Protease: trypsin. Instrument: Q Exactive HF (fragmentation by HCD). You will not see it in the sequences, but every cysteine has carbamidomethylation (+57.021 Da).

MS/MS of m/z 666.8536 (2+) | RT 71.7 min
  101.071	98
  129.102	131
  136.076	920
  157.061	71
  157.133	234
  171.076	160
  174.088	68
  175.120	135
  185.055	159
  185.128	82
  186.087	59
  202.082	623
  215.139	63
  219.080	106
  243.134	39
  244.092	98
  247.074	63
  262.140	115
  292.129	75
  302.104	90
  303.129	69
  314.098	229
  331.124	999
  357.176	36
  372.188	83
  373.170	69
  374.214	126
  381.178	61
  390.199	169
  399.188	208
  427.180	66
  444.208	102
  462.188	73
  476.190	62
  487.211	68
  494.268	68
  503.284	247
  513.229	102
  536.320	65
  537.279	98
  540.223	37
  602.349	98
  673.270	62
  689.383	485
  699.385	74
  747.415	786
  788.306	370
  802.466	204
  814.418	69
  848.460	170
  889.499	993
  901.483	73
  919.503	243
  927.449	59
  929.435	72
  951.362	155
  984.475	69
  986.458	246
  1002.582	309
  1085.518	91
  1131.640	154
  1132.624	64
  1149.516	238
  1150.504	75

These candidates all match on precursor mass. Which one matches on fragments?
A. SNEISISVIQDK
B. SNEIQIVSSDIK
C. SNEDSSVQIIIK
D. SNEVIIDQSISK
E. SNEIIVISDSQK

Answer: A, SNEISISVIQDK. Tally of matched b and y ions: 11 for A, 6 for B, 4 for C, 4 for D and 6 for E.

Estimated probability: 0.99
Annotation: immonium Q = 101.071, y1-H2O = 129.102, a2 = 174.088, b2-NH3 = 185.055, b2 = 202.082, int. EI-CO = 215.139, int. EI = 243.134, int. NE = 244.092, y2 = 262.140, a3 = 303.129, b3-NH3 = 314.098, b3 = 331.124, int. NEI = 357.176, y3-H2O = 372.188, y3-NH3 = 373.170, y3 = 390.199, b4-NH3 = 427.180, b4 = 444.208, y4 = 503.284, b5-H2O = 513.229, y5 = 602.349, y6 = 689.383, y7 = 802.466, y8 = 889.499, y9 = 1002.582